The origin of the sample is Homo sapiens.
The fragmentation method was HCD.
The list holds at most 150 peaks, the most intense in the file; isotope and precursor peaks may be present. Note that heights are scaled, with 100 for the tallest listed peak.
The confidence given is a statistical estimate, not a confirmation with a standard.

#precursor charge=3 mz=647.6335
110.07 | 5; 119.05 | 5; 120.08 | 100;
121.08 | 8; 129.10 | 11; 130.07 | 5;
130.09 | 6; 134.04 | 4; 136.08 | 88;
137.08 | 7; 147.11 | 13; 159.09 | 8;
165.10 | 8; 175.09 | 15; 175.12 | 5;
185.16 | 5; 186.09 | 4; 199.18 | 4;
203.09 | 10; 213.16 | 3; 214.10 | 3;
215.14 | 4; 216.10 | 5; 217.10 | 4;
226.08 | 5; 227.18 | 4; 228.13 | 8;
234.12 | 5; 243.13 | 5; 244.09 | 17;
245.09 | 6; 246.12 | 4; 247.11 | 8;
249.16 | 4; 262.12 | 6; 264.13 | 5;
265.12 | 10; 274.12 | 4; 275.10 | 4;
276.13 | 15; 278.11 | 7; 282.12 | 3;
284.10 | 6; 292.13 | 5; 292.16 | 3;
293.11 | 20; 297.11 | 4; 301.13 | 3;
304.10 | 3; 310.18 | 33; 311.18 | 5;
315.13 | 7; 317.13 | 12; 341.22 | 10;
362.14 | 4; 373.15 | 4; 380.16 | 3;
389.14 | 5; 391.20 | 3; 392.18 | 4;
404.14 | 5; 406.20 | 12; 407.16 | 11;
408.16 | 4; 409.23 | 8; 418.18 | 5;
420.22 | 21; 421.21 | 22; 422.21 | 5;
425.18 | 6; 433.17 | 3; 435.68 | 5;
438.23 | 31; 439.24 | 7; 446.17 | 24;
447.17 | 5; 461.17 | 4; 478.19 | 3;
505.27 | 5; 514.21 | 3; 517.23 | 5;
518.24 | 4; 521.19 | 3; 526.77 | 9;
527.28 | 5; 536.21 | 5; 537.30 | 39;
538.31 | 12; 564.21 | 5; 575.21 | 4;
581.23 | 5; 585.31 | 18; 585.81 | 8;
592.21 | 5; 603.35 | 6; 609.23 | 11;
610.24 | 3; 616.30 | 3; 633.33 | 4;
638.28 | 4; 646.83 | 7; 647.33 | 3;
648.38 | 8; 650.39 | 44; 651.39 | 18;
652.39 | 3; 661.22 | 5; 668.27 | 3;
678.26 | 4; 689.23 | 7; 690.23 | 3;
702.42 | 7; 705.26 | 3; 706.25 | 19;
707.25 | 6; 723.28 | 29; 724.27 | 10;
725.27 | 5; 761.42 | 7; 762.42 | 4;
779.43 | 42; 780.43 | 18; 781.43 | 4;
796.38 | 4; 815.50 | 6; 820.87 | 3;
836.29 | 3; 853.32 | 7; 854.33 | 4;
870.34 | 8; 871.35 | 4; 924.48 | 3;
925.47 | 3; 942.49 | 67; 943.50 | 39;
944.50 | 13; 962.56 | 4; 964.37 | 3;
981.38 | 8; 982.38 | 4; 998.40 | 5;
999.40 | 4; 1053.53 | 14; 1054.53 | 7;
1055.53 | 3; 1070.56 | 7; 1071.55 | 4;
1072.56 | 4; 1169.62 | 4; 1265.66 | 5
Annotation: 147.11 y1 +K, 310.18 y2 +Y, 438.23 y3 +Q, 537.30 y4 +V, 650.39 y5 +L, 779.43 y6 +E, 942.49 y7 +Y, 1070.56 y8 +Q, 203.09 b2 +MA, 317.13 b3 +N, 446.17 b4 +E, 609.23 b5 +Y, 723.28 b6 +N, 870.34 b7 +F, 998.40 b8 +Q, 129.10 y1-H2O, 130.09 y1-NH3, 292.16 y2-H2O, 420.22 y3-H2O, 421.21 y3-NH3, 761.42 y6-H2O, 924.48 y7-H2O, 1053.53 y8-NH3, 526.77 y8-H2O(2+), 592.21 b5-NH3, 705.26 b6-H2O, 706.25 b6-NH3, 853.32 b7-NH3, 981.38 b8-NH3, 175.09 a2, 418.18 a4, 185.16 int LV-CO, 186.09 int AN, 213.16 int LV, 215.14 int EL-CO, 216.10 int NE-CO, 226.08 int NE-H2O, 228.13 int VQ, 234.12 int NF-CO, 243.13 int EL, 244.09 int NE, 262.12 int NF, 264.13 int QY-CO, 265.12 int EY-CO, 275.10 int EY-H2O, 276.13 int FQ, 278.11 int YN, 292.13 int QY, 293.11 int EY, 315.13 int ANE, 341.22 int LVQ, 389.14 int NEY-H2O, 391.20 int VQY, 406.20 int YEL, 407.16 int NEY, 425.18 int YNF, 478.19 int ANEY, 505.27 int YELV, 120.08 imm F, 136.08 imm Y, 121.08 imm F 13C, 137.08 imm Y 13C, 311.18 y2 13C, 408.16 int NEY 13C, 422.21 y3-NH3 13C, 439.24 y3 13C, 447.17 b4 13C, 527.28 y8-H2O(2+) 13C, 538.31 y4 13C, 610.24 b5 13C, 651.39 y5 13C, 652.39 y5 13C2, 707.25 b6-NH3 13C, 724.27 b6 13C, 725.27 b6 13C2, 762.42 y6-H2O 13C, 780.43 y6 13C, 781.43 y6 13C2, 854.33 b7-NH3 13C, 871.35 b7 13C, 943.50 y7 13C, 944.50 y7 13C2, 982.38 b8-NH3 13C, 999.40 b8 13C, 1054.53 y8-NH3 13C, 1055.53 y8-NH3 13C2
Match: MANEYNFQYELVQYK selected as M+1 (90%)
PTMs: none
Elemental formula: C89H126N20O27S
Matched intensity: 78%
From protein: UDP-glucose:glycoprotein glucosyltransferase 1 (UGGT1, Q9NYU2)